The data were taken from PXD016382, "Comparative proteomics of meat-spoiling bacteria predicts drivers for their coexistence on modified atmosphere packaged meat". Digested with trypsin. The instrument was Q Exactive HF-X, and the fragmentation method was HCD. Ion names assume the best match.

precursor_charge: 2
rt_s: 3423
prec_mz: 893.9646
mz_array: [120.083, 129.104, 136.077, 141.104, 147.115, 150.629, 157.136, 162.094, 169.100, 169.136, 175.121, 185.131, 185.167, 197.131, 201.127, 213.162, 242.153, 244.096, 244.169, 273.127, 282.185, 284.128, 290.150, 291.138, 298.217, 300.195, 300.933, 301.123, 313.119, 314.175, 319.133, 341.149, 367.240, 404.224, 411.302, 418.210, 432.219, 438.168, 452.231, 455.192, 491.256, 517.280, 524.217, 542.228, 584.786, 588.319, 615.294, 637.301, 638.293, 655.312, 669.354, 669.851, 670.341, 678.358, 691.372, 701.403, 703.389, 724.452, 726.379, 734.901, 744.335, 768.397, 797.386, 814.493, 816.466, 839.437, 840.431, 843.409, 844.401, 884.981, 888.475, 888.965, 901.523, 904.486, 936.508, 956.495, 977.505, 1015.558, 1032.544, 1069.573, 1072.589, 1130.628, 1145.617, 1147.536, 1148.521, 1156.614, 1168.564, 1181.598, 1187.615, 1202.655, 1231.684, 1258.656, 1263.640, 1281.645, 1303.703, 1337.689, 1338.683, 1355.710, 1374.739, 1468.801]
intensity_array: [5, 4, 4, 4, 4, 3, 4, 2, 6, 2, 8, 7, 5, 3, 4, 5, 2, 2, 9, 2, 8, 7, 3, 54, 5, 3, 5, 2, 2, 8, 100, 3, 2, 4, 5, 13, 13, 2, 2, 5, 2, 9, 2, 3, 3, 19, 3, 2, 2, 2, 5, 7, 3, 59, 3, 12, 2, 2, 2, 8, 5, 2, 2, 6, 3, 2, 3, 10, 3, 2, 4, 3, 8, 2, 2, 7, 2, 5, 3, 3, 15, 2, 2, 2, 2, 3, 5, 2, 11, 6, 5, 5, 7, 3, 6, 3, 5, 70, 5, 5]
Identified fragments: 175.12 is y1 +R, 290.15 is y2 +D, 418.21 is y3 +Q, 517.28 is y4 +V, 588.32 is y5 +A, 701.40 is y6 +L, 814.49 is y7 +L, 901.52 is y8 +S, 1015.56 is y9 +N, 1072.59 is y10 +G, 1187.62 is y11 +D, 1258.66 is y12 +A, 1355.71 is y13 +P, 678.36 is y13 2+, 1468.80 is y14 +L, 734.90 is y14 2+, 319.13 is b2 +[Delta:H(2)C(2)]-EY, 432.22 is b3 +L, 1337.69 is y13-H2O, 1338.68 is y13-NH3, 669.35 is y13-H2O 2+, 669.85 is y13-NH3 2+, 301.12 is b2-H2O, 1181.60 is b11-H2O, 291.14 is a2, 404.22 is a3, 141.10 is internal PA-CO, 157.14 is internal LA-CO, 169.10 is internal PA, 185.13 is internal LA, 201.13 is internal SL, 244.10 is internal QD, 282.19 is internal LPA, 284.13 is internal PAD, 298.22 is internal LLA, 341.15 is internal PADG, 455.19 is internal PADGN, 542.23 is internal PADGNS, 136.08 is imm Y
ID: [Delta:H(2)C(2)]-EYLPADGNSLLAVQDR
Confidence in the match: 90%
Calculated mass: 1785.8897 Da
Mass error: +13.9 ppm
Share of listed intensity explained: 71%
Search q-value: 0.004
Neutral mass: 1785.915 Da